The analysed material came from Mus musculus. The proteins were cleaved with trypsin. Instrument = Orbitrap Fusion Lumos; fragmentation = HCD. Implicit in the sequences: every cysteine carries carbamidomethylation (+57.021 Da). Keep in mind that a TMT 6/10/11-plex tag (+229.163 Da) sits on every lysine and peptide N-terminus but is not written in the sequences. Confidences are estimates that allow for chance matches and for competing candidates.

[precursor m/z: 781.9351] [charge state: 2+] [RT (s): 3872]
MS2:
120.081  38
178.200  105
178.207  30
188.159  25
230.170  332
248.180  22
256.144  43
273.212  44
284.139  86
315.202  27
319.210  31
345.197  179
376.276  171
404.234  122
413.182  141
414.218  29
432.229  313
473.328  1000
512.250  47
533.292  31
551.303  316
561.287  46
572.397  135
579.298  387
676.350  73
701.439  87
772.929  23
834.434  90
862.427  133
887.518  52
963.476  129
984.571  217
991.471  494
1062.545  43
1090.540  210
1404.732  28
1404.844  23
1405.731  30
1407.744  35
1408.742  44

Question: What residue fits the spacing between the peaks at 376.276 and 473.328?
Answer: Here the gap is 97.052, a match for proline (P) with its residue mass of 97.053.

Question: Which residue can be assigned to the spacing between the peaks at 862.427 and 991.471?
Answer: The residue matching the gap of 129.044 is glutamate (E), residue mass 129.043.

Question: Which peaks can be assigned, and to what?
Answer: F immonium (120.081); whole tag (230.170); int. PW-CO (256.144); int. PW (284.139); b1 (345.197); y1 (376.276); a2 (404.234); int. PWE (413.182); b2-H2O (414.218); b2 (432.229); y2 (473.328); int. PWEV (512.250); a3 (551.303); b3-H2O (561.287); y3 (572.397); b3 (579.298); b4 (676.350); y4 (701.439); precursor-H2O++ (772.929); a5 (834.434); b5 (862.427); y5 (887.518); a6 (963.476); y6 (984.571); b6 (991.471); a7 (1062.545); b7 (1090.540)

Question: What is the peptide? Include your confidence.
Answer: DSFPWEVPK (confidence 99%)